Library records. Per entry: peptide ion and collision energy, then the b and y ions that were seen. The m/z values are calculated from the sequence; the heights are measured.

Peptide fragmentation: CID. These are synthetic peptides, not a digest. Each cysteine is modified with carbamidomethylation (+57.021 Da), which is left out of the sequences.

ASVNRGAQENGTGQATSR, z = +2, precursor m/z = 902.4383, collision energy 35
262.151 Th / 3 <y2> | 363.199 Th / 8 <y3> | 372.188 Th / 3 <b4> | 434.236 Th / 15 <y4> | 510.739 Th / 3 <y10 2+> |
528.289 Th / 31 <b5> | 542.760 Th / 3 <b11 2+> | 562.294 Th / 8 <y5> | 585.310 Th / 12 <b6> | 593.284 Th / 3 <b12 2+> |
610.287 Th / 1 <y12 2+> | 619.316 Th / 26 <y6> | 621.795 Th / 5 <b13 2+> | 638.797 Th / 4 <y13 2+> | 656.347 Th / 21 <b7> |
685.824 Th / 4 <b14 2+> | 716.848 Th / 19 <y14 2+> | 720.363 Th / 14 <y7> | 721.343 Th / 10 <b15 2+> | 771.866 Th / 3 <b16 2+> |
773.869 Th / 9 <y15 2+> | 777.385 Th / 42 <y8> | 784.406 Th / 37 <b8> | 815.382 Th / 5 <b17 2+> | 823.404 Th / 13 <y16 2+> |
866.920 Th / 5 <y17 2+> | 891.428 Th / 79 <y9> | 913.449 Th / 69 <b9> | 1020.470 Th / 33 <y10> | 1027.492 Th / 33 <b10> |
1084.513 Th / 14 <b11> | 1148.529 Th / 28 <y11> | 1185.561 Th / 19 <b12> | 1219.566 Th / 22 <y12> | 1242.582 Th / 17 <b13> |
1276.588 Th / 100 <y13> | 1370.641 Th / 21 <b14> | 1441.678 Th / 18 <b15> | 1542.725 Th / 8 <b16> | 1629.758 Th / 13 <b17>

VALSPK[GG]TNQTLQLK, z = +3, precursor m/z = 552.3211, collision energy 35
171.113 Th / 9 <b2> | 260.197 Th / 2 <y2> | 284.197 Th / 5 <b3> | 371.229 Th / 10 <b4> | 388.255 Th / 2 <y3> |
422.748 Th / 3 <y7 2+> | 463.259 Th / 2 <b8 2+> | 473.272 Th / 3 <y8 2+> | 501.340 Th / 6 <y4> | 527.288 Th / 5 <b9 2+> |
577.812 Th / 1 <b10 2+> | 594.341 Th / 3 <y9 2+> | 602.387 Th / 11 <y5> | 634.354 Th / 11 <b11 2+> | 642.867 Th / 89 <y10 2+> |
686.383 Th / 65 <y11 2+> | 698.383 Th / 2 <b12 2+> | 710.420 Th / 2 <b6> | 730.446 Th / 5 <y6> | 742.925 Th / 100 <y12 2+> |
778.444 Th / 17 <y13 2+> | 811.467 Th / 1 <b7> | 844.489 Th / 1 <y7> | 945.536 Th / 1 <y8>

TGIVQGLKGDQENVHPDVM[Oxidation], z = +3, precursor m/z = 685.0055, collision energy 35
265.122 Th / 3 <y2> | 272.160 Th / 11 <b3> | 371.229 Th / 8 <b4> | 414.189 Th / 1 <y7 2+> | 477.201 Th / 13 <y4> |
478.711 Th / 4 <y8 2+> | 485.272 Th / 3 <b10 2+> | 499.287 Th / 8 <b5> | 542.740 Th / 3 <y9 2+> | 549.301 Th / 3 <b11 2+> |
556.309 Th / 3 <b6> | 600.253 Th / 2 <y10 2+> | 614.260 Th / 18 <y5> | 628.764 Th / 6 <y11 2+> | 669.393 Th / 7 <b7> |
670.844 Th / 3 <b13 2+> | 692.812 Th / 5 <y12 2+> | 713.329 Th / 6 <y6> | 720.378 Th / 10 <b14 2+> | 749.354 Th / 12 <y13 2+> |
777.865 Th / 75 <y14 2+> | 788.908 Th / 13 <b15 2+> | 797.488 Th / 3 <b8> | 827.372 Th / 12 <y7> | 837.434 Th / 4 <b16 2+> |
841.894 Th / 55 <y15 2+> | 854.509 Th / 1 <b9> | 891.428 Th / 100 <y16 2+> | 894.947 Th / 23 <b17 2+> | 944.482 Th / 62 <b18 2+> |
947.970 Th / 8 <y17 2+> | 956.414 Th / 6 <y8> | 969.536 Th / 3 <b10> | 976.481 Th / 4 <y18 2+> | 1084.473 Th / 2 <y9> |
1256.521 Th / 1 <y11>

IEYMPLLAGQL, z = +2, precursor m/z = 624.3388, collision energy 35
243.134 Th / 7 <b2> | 260.160 Th / 6 <y2> | 317.182 Th / 18 <y3> | 388.219 Th / 69 <y4> | 406.197 Th / 34 <b3> |
501.303 Th / 23 <y5> | 537.238 Th / 86 <b4> | 634.291 Th / 3 <b5> | 711.440 Th / 77 <y7> | 747.375 Th / 21 <b6> |
842.480 Th / 6 <y8> | 860.459 Th / 100 <b7> | 931.496 Th / 52 <b8> | 988.517 Th / 3 <b9> | 1005.544 Th / 15 <y9> |
1116.576 Th / 6 <b10>

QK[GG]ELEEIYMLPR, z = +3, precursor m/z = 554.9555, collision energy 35
175.119 Th / 4 <y1> | 186.106 Th / 1 <b2 2+> | 250.627 Th / 2 <b3 2+> | 258.652 Th / 4 <y4 2+> | 272.172 Th / 25 <y2> |
340.183 Th / 36 <y5 2+> | 371.204 Th / 6 <b2> | 371.690 Th / 5 <b5 2+> | 385.256 Th / 58 <y3> | 396.725 Th / 10 <y6 2+> |
436.211 Th / 9 <b6 2+> | 461.247 Th / 12 <y7 2+> | 492.753 Th / 86 <b7 2+> | 500.246 Th / 6 <b3> | 516.296 Th / 100 <y4> |
525.768 Th / 8 <y8 2+> | 574.285 Th / 74 <b8 2+> | 582.310 Th / 6 <y9 2+> | 613.330 Th / 3 <b4> | 639.805 Th / 45 <b9 2+> |
646.831 Th / 7 <y10 2+> | 679.360 Th / 97 <y5> | 696.347 Th / 27 <b10 2+> | 742.373 Th / 8 <b5> | 744.874 Th / 7 <b11 2+> |
767.900 Th / 3 <y11 2+> | 792.444 Th / 7 <y6> | 871.416 Th / 22 <b6> | 921.486 Th / 2 <y7> | 984.500 Th / 22 <b7> |
1147.563 Th / 2 <b8>

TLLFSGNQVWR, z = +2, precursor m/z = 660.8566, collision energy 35
215.139 Th / 21 <b2> | 328.223 Th / 33 <b3> | 361.198 Th / 42 <y2> | 423.714 Th / 2 <y7 2+> | 460.267 Th / 21 <y3> |
475.292 Th / 18 <b4> | 497.249 Th / 9 <y8 2+> | 553.791 Th / 100 <y9 2+> | 562.324 Th / 11 <b5> | 588.325 Th / 11 <y4> |
610.333 Th / 3 <y10 2+> | 619.345 Th / 5 <b6> | 702.368 Th / 11 <y5> | 733.388 Th / 4 <b7> | 759.390 Th / 49 <y6> |
846.422 Th / 98 <y7> | 861.446 Th / 10 <b8> | 960.515 Th / 28 <b9> | 993.490 Th / 88 <y8> | 1106.574 Th / 35 <y9> |
1146.594 Th / 17 <b10>

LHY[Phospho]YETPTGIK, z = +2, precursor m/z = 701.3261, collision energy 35
251.150 Th / 31 <b2> | 317.218 Th / 2 <y3> | 418.266 Th / 1 <y4> | 454.740 Th / 3 <y8 2+> | 494.180 Th / 24 <b3> |
515.319 Th / 21 <y5> | 543.221 Th / 1 <b8 2+> | 571.731 Th / 5 <b9 2+> | 616.366 Th / 21 <y6> | 628.273 Th / 1 <b10 2+> |
644.784 Th / 78 <y10 2+> | 657.243 Th / 6 <b4> | 745.409 Th / 8 <y7> | 786.286 Th / 15 <b5> | 887.333 Th / 11 <b6> |
908.472 Th / 34 <y8> | 1085.434 Th / 1 <b8> | 1142.455 Th / 5 <b9> | 1151.502 Th / 100 <y9> | 1255.539 Th / 11 <b10>

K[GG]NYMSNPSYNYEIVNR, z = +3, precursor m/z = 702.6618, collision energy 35
289.162 Th / 15 <y2> | 357.188 Th / 3 <b2> | 388.230 Th / 45 <y3> | 397.214 Th / 5 <y6 2+> | 426.687 Th / 2 <b6 2+> |
454.235 Th / 7 <y7 2+> | 475.213 Th / 4 <b7 2+> | 501.314 Th / 55 <y4> | 518.729 Th / 13 <b8 2+> | 520.251 Th / 8 <b3> |
535.767 Th / 15 <y8 2+> | 579.283 Th / 1 <y9 2+> | 600.261 Th / 21 <b9 2+> | 627.809 Th / 100 <y10 2+> | 630.357 Th / 82 <y5> |
651.292 Th / 12 <b4> | 657.283 Th / 35 <b10 2+> | 684.831 Th / 36 <y11 2+> | 728.347 Th / 9 <y12 2+> | 738.814 Th / 63 <b11 2+> |
793.420 Th / 42 <y6> | 803.336 Th / 38 <b12 2+> | 852.367 Th / 61 <b6> | 859.878 Th / 43 <b13 2+> | 875.399 Th / 2 <y14 2+> |
907.463 Th / 61 <y7> | 909.412 Th / 32 <b14 2+> | 932.420 Th / 1 <y15 2+> | 949.420 Th / 2 <b7> | 966.433 Th / 11 <b15 2+> |
1036.452 Th / 11 <b8> | 1070.526 Th / 19 <y8> | 1157.559 Th / 3 <y9> | 1199.515 Th / 5 <b9> | 1254.611 Th / 2 <y10> |
1313.558 Th / 2 <b10>

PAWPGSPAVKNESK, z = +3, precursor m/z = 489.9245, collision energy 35
169.097 Th / 12 <b2> | 234.145 Th / 14 <y2> | 352.701 Th / 1 <y6 2+> | 355.176 Th / 27 <b3> | 436.745 Th / 9 <y8 2+> |
452.229 Th / 2 <b4> | 477.230 Th / 4 <y4> | 480.261 Th / 6 <y9 2+> | 509.251 Th / 8 <b5> | 557.299 Th / 99 <y11 2+> |
596.283 Th / 4 <b6> | 605.325 Th / 4 <y5> | 617.814 Th / 19 <b12 2+> | 650.338 Th / 100 <y12 2+> | 661.330 Th / 2 <b13 2+> |
685.857 Th / 20 <y13 2+> | 704.394 Th / 2 <y6> | 764.373 Th / 2 <b8> | 863.441 Th / 3 <b9> | 872.484 Th / 4 <y8>